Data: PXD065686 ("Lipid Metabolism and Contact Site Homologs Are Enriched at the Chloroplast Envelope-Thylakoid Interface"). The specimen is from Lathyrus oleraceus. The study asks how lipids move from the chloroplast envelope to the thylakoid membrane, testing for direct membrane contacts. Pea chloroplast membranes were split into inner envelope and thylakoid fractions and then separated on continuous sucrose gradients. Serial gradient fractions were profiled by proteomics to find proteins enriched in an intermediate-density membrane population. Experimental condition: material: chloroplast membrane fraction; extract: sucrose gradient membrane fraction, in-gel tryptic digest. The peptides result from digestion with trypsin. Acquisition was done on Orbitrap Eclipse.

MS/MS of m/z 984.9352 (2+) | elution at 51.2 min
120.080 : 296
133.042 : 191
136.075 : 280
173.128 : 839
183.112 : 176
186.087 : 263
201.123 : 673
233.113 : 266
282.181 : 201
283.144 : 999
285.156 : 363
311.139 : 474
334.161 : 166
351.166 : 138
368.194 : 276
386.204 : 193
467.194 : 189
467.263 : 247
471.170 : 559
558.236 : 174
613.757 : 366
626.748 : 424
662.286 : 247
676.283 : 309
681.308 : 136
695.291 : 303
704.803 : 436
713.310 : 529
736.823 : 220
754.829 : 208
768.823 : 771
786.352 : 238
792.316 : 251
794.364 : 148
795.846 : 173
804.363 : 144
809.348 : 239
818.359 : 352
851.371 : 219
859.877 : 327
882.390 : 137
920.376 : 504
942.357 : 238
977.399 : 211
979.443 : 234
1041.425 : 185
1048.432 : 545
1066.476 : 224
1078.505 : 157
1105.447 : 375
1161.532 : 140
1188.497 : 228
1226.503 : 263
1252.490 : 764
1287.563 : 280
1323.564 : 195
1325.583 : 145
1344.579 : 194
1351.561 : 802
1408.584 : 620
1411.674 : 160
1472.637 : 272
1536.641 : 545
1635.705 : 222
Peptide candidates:
1. FYC[+57.0215]SPHQGAGM[+15.9949]VGQVTVN[+0.9840] [very high, 99%]
PTMs: carbamidomethylation on C3, oxidation on M11 and deamidation on N18; Chemical formula: C84H125N23O28S2; Calculated mass: 1967.8506 Da; Mass error: +2.7 ppm; Bonds covered: 14 of 17; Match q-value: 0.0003; Protein: Plastocyanin, chloroplastic (PETE, P16002); Species: Pisum sativum; Observed mass: 1967.856 Da; Stretches of unproven order: F1-Y2, P5-H6, V17-N18
Assigned peaks:
120.080 : 296 [immonium F]
133.042 : 191 [immonium C(cam)]
136.075 : 280 [immonium Y]
173.128 : 839 [internal-VT-CO]
183.112 : 176 [internal-VT-H2O]
186.087 : 263 [internal-QG]
201.123 : 673 [internal-VT]
233.113 : 266 [y2]
282.181 : 201 [?]
283.144 : 999 [a2]
285.156 : 363 [internal-VGQ]
311.139 : 474 [b2]
334.161 : 166 [y3]
351.166 : 138 [?]
368.194 : 276 [?]
386.204 : 193 [internal-GQVT]
467.194 : 189 [?]
467.263 : 247 [?]
471.170 : 559 [b3]
558.236 : 174 [?]
613.757 : 366 [?]
626.748 : 424 [b11 2+]
662.286 : 247 [?]
676.283 : 309 [b12 2+]
681.308 : 136 [?]
695.291 : 303 [?]
704.803 : 436 [?]
713.310 : 529 [?]
736.823 : 220 [?]
754.829 : 208 [?]
768.823 : 771 [b14 2+]
786.352 : 238 [?]
792.316 : 251 [b6]
794.364 : 148 [?]
795.846 : 173 [?]
804.363 : 144 [?]
809.348 : 239 [b15-H2O 2+]
818.359 : 352 [b15 2+]
851.371 : 219 [?]
859.877 : 327 [b16-H2O 2+]
882.390 : 137 [?]
920.376 : 504 [b7]
942.357 : 238 [?]
977.399 : 211 [b8]
979.443 : 234 [?]
1041.425 : 185 [?]
1048.432 : 545 [b9]
1066.476 : 224 [?]
1078.505 : 157 [?]
1105.447 : 375 [b10]
1161.532 : 140 [?]
1188.497 : 228 [b11-CH4SO]
1226.503 : 263 [?]
1252.490 : 764 [b11]
1287.563 : 280 [b12-CH4SO]
1323.564 : 195 [a12]
1325.583 : 145 [?]
1344.579 : 194 [b13-CH4SO]
1351.561 : 802 [b12]
1408.584 : 620 [b13]
1411.674 : 160 [y14]
1472.637 : 272 [b14-CH4SO]
1536.641 : 545 [b14]
1635.705 : 222 [b15]